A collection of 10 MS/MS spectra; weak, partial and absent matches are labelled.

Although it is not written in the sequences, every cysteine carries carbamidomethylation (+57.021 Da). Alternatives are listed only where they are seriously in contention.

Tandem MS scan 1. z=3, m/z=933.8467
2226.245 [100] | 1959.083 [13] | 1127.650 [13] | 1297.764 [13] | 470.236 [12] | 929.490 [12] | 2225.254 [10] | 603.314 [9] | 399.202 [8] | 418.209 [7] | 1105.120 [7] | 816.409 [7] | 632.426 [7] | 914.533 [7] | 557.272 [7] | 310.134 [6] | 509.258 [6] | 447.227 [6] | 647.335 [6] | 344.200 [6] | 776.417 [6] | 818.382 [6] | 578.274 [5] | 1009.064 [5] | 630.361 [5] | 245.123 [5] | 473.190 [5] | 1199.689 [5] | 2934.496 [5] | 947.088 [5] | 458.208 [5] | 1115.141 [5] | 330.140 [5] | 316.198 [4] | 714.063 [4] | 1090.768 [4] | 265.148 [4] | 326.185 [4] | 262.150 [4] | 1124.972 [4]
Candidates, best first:
#1 ETPFVPIGMAGFAAIVAYGLYKLKSR	about even
Fragment assignments: y21 2226.245, y18 1959.083, y9 1127.650, y11 1297.764, y21-17^2+ 1105.120, y17^2+ 914.533, b3-18 310.134, y2-17 245.123, y2 262.150

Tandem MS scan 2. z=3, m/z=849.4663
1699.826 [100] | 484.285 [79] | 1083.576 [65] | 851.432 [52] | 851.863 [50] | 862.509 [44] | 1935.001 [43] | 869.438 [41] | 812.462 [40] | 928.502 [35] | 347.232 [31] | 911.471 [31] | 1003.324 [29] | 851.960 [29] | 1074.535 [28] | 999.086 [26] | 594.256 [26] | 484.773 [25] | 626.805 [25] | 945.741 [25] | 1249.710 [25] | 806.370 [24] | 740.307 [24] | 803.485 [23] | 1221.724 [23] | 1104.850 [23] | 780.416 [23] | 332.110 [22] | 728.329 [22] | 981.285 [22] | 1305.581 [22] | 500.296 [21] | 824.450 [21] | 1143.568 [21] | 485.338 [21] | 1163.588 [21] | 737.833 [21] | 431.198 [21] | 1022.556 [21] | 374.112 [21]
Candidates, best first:
#1 NLASLLLHCVQLTDGVSQIHSIK	highly likely
Modified residues: only the fixed ones
Chemical formula: C111H188N32O34S
Error: +3.3 ppm
Cleavages seen: 9 of 22
Taxon: Mus musculus
Order not fixed by the main ion series: N1-L6, L7-H8, V10-T13, G15-V16, Q18-I19, S21-K23
Fragment assignments: y4 484.285, y10 1083.576, b8 862.509, y17 1935.001, y7 812.462, y3 347.232, b17^2+ 911.471, y9^2+ 484.773, b9 1022.556

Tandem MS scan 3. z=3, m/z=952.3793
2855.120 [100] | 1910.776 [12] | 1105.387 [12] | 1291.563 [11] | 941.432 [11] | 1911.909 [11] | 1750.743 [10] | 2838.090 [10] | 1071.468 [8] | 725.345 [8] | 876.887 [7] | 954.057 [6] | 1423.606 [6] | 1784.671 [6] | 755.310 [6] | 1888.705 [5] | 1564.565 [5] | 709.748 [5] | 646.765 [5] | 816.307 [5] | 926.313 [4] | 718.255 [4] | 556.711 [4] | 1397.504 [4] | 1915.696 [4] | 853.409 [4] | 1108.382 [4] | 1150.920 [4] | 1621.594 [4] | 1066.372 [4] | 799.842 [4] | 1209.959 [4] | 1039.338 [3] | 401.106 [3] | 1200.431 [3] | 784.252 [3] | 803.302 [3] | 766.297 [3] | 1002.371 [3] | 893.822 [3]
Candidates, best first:
#1 GKDPCEEECPGSSMGYMSQSAQYEK	highly likely
Modified residues: only the fixed ones
Chemical formula: C115H175N31O46S4
Error: -1.0 ppm
Cleavages seen: 10 of 24
Order not fixed by the main ion series: G1-E7, P10-S12, S13-M14, S20-K25
Fragment assignments: prec 2855.120, y17 1910.776, b9 1105.387, y11 1291.563, y16 1750.743, y9 1071.468, y6 725.345, b16 1784.671, y13^2+ 755.310, b14 1564.565, b7 816.307, b17 1915.696, y7 853.409, b15 1621.594, b22-17^2+ 1200.431

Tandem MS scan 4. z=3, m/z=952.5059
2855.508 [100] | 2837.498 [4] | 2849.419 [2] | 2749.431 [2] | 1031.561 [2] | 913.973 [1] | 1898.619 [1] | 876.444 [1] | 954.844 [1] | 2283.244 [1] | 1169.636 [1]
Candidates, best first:
#1 KQDTTSTIISIASNVAGHPLVWDFVR	about even
Fragment assignments: prec 2855.508, y8 1031.561

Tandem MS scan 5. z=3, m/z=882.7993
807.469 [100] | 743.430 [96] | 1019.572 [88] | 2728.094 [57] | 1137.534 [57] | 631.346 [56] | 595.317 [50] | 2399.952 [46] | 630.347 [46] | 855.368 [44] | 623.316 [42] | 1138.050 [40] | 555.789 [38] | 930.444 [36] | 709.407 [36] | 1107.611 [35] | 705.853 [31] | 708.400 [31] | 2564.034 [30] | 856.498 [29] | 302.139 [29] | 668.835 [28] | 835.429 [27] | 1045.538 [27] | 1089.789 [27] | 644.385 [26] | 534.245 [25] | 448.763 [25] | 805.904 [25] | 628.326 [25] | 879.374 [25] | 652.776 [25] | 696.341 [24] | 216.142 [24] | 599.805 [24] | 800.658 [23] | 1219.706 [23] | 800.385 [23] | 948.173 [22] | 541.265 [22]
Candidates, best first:
#1 HVASSLLVSDTSTELSYILPSEAVK	highly likely
Modified residues: none
Chemical formula: C117H192N28O41
Error: -1.5 ppm
Cleavages seen: 9 of 24
Taxon: Mus musculus
Order not fixed by the main ion series: H1-L6, S9-T11, S12-E14, L15-S16, P20-K25
Fragment assignments: b8 807.469, y7 743.430, y9 1019.572, b6 595.317, y6 630.347, b11^2+ 555.789, b7 708.400, y8 856.498, y11 1219.706

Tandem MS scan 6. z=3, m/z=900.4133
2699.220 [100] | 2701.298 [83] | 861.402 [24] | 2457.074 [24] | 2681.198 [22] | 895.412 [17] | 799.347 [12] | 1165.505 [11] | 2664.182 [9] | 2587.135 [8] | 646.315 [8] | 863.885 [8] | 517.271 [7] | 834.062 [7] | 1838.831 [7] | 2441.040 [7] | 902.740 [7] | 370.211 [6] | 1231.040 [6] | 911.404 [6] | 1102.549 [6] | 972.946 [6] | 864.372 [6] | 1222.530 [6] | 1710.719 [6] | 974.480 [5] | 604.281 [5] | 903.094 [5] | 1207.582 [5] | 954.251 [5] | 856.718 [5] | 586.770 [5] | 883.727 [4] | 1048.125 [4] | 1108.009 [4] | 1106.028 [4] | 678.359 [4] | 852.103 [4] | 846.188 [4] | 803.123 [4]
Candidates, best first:
#1 LQQENDQHTLTCEQLSQENQQK	highly likely
Modified residues: only the fixed ones
Chemical formula: C108H175N35O44S
Error: -2.7 ppm
Cleavages seen: 7 of 21
Taxon: Mus musculus
Order not fixed by the main ion series: L1-Q3, E4-L10, T11-E13, S16-Q17, N19-K22
Fragment assignments: prec 2699.220, y7 861.402, b13^2+ 799.347, y19^2+ 1165.505, y5 646.315, y4 517.271, b15 1838.831, y20-17 2441.040, b3 370.211, b15-17^2+ 911.404, y9 1102.549, y8 974.480, b10^2+ 604.281, b10 1207.582

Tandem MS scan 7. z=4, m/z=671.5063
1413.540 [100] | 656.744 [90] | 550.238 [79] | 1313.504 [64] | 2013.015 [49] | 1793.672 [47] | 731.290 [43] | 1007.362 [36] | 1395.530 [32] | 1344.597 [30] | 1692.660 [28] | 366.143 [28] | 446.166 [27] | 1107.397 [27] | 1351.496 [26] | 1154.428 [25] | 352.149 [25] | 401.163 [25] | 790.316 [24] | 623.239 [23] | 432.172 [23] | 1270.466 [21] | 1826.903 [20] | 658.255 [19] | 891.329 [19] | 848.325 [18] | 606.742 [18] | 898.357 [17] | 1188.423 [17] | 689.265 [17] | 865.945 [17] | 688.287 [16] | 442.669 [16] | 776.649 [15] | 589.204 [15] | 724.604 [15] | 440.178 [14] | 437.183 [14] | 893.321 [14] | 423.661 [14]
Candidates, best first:
#1 CSQHAFCTDYTTGFCCHCQSR	highly likely
Modified residues: only the fixed ones
Chemical formula: C107H155N35O37S5
Error: +1.3 ppm
Cleavages seen: 8 of 20
Order not fixed by the main ion series: C1-F6, T8-D9, T12-G13, C15-H17, C18-R21
Fragment assignments: y11 1413.540, y10^2+ 656.744, y4 550.238, b6 731.290, y7 1007.362, y11-18 1395.530, b7^2+ 446.166, b9 1107.397, y8 1154.428, b10 1270.466, b7 891.329

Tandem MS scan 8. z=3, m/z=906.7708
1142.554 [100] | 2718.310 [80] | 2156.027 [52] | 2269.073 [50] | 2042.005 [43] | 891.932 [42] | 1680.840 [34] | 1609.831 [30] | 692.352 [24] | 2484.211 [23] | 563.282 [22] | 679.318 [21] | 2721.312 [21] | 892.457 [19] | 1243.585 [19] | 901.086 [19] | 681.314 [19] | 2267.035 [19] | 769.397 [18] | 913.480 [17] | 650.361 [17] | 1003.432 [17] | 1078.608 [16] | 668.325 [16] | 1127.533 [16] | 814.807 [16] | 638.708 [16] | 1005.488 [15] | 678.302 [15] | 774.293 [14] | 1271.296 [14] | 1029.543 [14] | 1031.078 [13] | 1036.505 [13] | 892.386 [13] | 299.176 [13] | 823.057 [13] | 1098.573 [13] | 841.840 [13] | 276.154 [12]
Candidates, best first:
#1 FSSLQDMQTAPSLAHVLWDDLSEK	highly likely
Modified residues: none
Chemical formula: C120H184N30O40S
Error: -3.7 ppm
Cleavages seen: 8 of 23
Taxon: Mus musculus
Order not fixed by the main ion series: F1-S2, S3-L4, M7-T9, P11-V16, L17-S22, E23-K24
Fragment assignments: y20^2+ 1142.554, prec 2718.310, y19 2156.027, y15 1680.840, y14 1609.831, y22 2484.211, b5 563.282, prec-17^3+ 901.086, y20-17 2267.035, y8 1005.488, b6 678.302, y2 276.154

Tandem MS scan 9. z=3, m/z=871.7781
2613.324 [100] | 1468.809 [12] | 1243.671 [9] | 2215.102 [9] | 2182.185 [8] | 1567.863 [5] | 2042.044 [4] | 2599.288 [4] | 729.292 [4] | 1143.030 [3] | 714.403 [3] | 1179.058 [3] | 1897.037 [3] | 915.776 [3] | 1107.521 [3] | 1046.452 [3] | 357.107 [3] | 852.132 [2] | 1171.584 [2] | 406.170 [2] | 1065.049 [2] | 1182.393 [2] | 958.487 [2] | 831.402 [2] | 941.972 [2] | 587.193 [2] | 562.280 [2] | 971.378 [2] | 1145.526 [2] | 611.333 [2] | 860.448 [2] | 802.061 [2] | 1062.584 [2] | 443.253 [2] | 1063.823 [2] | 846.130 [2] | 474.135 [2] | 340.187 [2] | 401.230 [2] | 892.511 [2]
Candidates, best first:
#1 CGSQGNLDTIVPKPPATYPLEVEK	highly likely
Modified residues: only the fixed ones
Chemical formula: C115H185N29O38S
Error: -1.2 ppm
Cleavages seen: 6 of 23
Taxon: Mus musculus
Order not fixed by the main ion series: C1-G5, N6-L7, D8-I10, P12-K13, P14-Y18, P19-K24
Fragment assignments: prec 2613.324, y13 1468.809, y11 1243.671, y14 1567.863, y6 714.403, y17 1897.037, b10 1046.452, b6-17 587.193, b11 1145.526, y7-17 860.448, y19^2+ 1062.584, LDTI internal 443.253, PLE internal 340.187

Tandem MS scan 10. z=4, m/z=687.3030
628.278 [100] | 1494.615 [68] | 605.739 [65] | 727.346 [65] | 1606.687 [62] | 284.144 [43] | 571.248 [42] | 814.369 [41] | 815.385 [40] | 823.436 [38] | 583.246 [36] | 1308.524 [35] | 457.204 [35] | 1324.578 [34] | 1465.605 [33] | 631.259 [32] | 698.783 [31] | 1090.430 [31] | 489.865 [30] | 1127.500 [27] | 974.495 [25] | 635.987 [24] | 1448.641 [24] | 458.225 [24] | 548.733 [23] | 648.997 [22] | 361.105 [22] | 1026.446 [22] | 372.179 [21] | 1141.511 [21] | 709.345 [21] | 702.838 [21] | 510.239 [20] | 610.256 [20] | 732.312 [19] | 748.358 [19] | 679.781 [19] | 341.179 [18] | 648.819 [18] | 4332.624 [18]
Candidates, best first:
#1 KNACHYFECPWLYYSVGTCYK	highly likely
Modified residues: only the fixed ones
Chemical formula: C126H172N30O34S3
Error: +0.5 ppm
Cleavages seen: 6 of 20
Taxon: Mus musculus
Order not fixed by the main ion series: K1-C9, P10-L12, T18-K21
Fragment assignments: y5 628.278, b9^2+ 605.739, y6 727.346, b12 1606.687, y4 571.248, y7 814.369, y6-18 709.345, y5-18 610.256

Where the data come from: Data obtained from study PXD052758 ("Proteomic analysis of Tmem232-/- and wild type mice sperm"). The sample analysed here came from Mus musculus. The proteins had been digested by trypsin. Analysis was carried out on timsTOF Pro. Fragment peaks have been charge-reduced to 1+ wherever their charge could be determined.